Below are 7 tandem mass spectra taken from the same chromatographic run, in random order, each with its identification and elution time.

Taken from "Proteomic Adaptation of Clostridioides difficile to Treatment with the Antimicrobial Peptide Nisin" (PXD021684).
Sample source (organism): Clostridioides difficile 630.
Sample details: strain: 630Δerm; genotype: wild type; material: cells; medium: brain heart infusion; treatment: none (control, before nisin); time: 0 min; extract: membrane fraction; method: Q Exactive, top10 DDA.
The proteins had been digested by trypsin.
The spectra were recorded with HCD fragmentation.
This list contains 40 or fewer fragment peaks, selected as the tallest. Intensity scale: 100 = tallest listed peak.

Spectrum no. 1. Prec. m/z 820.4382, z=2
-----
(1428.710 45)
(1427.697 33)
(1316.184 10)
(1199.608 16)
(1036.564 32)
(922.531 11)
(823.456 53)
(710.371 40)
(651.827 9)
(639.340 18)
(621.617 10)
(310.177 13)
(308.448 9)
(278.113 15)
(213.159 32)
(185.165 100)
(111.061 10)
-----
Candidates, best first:
1. IVGGNYNVLATDIYK (prob. 99%)
Annotated peaks: {"a2": 185.17, "b2": 213.16, "int NY": 278.11, "y2": 310.18, "y5": 639.34, "y6": 710.37, "y7": 823.46, "y8": 922.53, "y9": 1036.56, "y10": 1199.61, "y13": 1427.70, "y13 isotope": 1428.71}
Retention time: 48.1 min

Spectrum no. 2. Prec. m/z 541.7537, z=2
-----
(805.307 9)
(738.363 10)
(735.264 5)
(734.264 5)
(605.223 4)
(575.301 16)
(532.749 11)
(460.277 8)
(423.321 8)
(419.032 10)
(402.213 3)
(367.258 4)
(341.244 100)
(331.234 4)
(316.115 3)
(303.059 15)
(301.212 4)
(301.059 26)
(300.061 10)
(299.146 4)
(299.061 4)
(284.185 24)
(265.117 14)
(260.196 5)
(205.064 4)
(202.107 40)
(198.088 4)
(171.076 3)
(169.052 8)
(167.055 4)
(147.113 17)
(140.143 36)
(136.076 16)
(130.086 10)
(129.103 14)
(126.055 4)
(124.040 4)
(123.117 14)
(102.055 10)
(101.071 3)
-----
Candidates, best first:
1. QSEYDEAIK (prob. 99%)
Annotated peaks: {"a1": 101.07, "immonium E": 102.06, "y1-H2O": 129.10, "y1-NH3": 130.09, "immonium Y": 136.08, "y1": 147.11, "b2-H2O": 198.09, "y2": 260.20, "int DEA": 316.12, "y3": 331.23, "y4": 460.28, "precursor-H2O^2": 532.75, "y5": 575.30, "b5-H2O": 605.22, "b6-H2O": 734.26, "y6": 738.36, "b7-H2O": 805.31}
Retention time: 13.0 min

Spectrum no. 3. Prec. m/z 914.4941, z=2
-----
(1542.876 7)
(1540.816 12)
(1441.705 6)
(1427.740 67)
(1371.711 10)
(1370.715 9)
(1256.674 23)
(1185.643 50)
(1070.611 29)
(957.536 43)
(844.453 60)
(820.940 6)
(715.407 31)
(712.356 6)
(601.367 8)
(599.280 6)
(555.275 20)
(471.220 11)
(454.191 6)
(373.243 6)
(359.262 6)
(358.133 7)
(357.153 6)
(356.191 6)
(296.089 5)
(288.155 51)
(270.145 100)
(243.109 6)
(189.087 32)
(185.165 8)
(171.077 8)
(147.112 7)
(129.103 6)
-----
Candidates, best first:
1. TSVIGNADIIENNQLVK (prob. 99%)
Annotated peaks: {"y1-H2O": 129.10, "y1": 147.11, "b2-H2O": 171.08, "b2": 189.09, "int NQ": 243.11, "b3-H2O": 270.15, "b3": 288.16, "int NQL": 356.19, "int NNQ": 357.15, "int ENN": 358.13, "y3": 359.26, "int IENN": 471.22, "b6-NH3": 555.28, "y5": 601.37, "y6": 715.41, "y7": 844.45, "y8": 957.54, "y9": 1070.61, "y10": 1185.64, "y11": 1256.67, "y12": 1370.72, "y12 isotope": 1371.71, "y13": 1427.74, "y14": 1540.82}
Retention time: 46.8 min

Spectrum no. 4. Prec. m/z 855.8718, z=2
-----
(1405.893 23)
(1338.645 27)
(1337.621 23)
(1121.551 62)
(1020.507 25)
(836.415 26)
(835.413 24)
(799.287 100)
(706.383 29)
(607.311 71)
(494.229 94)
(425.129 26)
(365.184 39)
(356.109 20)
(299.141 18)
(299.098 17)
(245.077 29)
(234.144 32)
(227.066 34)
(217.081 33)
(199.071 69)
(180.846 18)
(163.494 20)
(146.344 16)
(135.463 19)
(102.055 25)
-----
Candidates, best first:
1. EDESETNAEVIEMSK (prob. 99%)
Annotated peaks: {"a1": 102.06, "a2": 217.08, "b2-H2O": 227.07, "y2": 234.14, "b2": 245.08, "b3-H2O": 356.11, "y3": 365.18, "y4": 494.23, "y5": 607.31, "y6": 706.38, "y7": 835.41, "y7 isotope": 836.42, "y9": 1020.51, "y10": 1121.55, "y12": 1337.62}
Retention time: 28.3 min

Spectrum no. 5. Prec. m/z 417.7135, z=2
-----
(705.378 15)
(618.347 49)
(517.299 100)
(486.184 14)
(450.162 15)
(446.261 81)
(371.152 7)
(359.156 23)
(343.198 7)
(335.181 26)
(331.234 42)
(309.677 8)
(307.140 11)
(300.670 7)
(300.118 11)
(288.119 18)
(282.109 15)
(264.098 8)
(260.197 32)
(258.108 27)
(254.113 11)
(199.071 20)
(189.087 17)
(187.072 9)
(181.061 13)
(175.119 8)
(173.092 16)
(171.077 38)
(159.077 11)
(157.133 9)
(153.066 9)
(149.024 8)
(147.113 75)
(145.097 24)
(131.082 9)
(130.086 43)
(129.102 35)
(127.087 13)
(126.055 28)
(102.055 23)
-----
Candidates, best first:
1. ESTADAIK (prob. 99%)
Annotated peaks: {"a1": 102.06, "y1-H2O": 129.10, "y1-NH3": 130.09, "int TA-CO": 145.10, "y1": 147.11, "int AD-CO": 159.08, "int TA": 173.09, "int AD": 187.07, "a2": 189.09, "b2-H2O": 199.07, "int ADA": 258.11, "y2": 260.20, "int TAD": 288.12, "b3-H2O": 300.12, "y6-H2O^2": 300.67, "y6^2": 309.68, "y3": 331.23, "int TADA": 359.16, "b4-H2O": 371.15, "y4": 446.26, "b5-H2O": 486.18, "y5": 517.30, "y6": 618.35, "y7": 705.38}
Retention time: 7.9 min

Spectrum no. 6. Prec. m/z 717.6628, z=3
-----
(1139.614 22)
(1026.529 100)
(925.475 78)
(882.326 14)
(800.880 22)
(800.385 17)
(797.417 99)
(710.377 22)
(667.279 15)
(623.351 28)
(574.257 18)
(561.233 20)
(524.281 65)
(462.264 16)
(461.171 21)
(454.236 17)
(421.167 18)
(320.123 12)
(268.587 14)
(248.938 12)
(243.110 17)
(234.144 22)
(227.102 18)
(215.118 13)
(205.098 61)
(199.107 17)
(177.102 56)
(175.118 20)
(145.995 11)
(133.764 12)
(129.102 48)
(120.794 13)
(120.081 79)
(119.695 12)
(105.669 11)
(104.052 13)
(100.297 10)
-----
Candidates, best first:
1. GFESMPESM[Oxidation]ITQSSVSYVR (prob. 90%)
2. GFESM[Oxidation]PESMITQSSVSYVR (prob. 10%)
Localization is not certain.
Annotated peaks, taking the likeliest candidate: {"immonium M": 104.05, "immonium F": 120.08, "y1": 175.12, "a2": 177.10, "int PE-CO": 199.11, "b2": 205.10, "int PE": 227.10, "b4": 421.17, "y8-H2O^2": 454.24, "int PESM[Oxidation]": 461.17, "y4": 524.28, "int PESM[Oxidation]I": 574.26, "y5": 623.35, "y6": 710.38, "y7": 797.42, "y14^2": 800.39, "y14^2 isotope": 800.88, "y8": 925.48, "y9": 1026.53, "y10": 1139.61}
Retention time: 44.7 min

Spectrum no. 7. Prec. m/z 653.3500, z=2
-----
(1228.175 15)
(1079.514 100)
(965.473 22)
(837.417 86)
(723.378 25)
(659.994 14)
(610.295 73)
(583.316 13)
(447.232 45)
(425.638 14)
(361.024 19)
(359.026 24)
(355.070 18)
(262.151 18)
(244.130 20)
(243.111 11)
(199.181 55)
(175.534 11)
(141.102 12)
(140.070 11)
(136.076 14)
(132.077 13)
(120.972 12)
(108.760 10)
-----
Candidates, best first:
1. ILNQNLYNASR (prob. 99%)
Annotated peaks: {"immonium Y": 136.08, "a2": 199.18, "int NQ": 243.11, "y2": 262.15, "y4": 447.23, "b5": 583.32, "y5": 610.30, "y6": 723.38, "y7": 837.42, "y8": 965.47, "y9": 1079.51}
Retention time: 23.2 min